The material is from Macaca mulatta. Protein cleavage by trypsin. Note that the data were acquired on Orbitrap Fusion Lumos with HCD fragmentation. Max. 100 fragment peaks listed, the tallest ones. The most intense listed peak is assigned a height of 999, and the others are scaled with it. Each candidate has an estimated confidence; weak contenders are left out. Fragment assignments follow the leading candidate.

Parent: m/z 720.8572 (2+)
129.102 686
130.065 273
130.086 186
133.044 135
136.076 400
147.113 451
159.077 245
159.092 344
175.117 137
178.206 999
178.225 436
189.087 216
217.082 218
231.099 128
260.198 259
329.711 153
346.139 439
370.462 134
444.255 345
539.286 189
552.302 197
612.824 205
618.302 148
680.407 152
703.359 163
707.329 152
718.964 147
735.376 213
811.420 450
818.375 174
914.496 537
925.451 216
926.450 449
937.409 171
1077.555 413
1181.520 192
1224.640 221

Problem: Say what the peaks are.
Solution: 147.11 -> y1, 260.20 -> y2, 552.30 -> y4, 680.41 -> y5, 914.50 -> y7, 1077.56 -> y8, 539.29 -> y8^2, 1224.64 -> y9, 612.82 -> y9^2, 217.08 -> b2, 1181.52 -> b9, 129.10 -> y1-18, 130.09 -> y1-17, 346.14 -> b3-18, 189.09 -> a2, 136.08 -> Imm-Y

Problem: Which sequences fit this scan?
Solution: DTFYSFKYEIK, near certain, 99%

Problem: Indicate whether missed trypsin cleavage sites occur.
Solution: Missed cleavage count: 1; located after K7.

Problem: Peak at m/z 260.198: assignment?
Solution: m/z 260.198, ion y2, the last 2 residues (IK), charge 1+.

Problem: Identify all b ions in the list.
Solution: b2 and b9.

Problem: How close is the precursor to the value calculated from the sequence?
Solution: The calculated m/z equals 720.8559; accordingly, the error equals +1.8 ppm.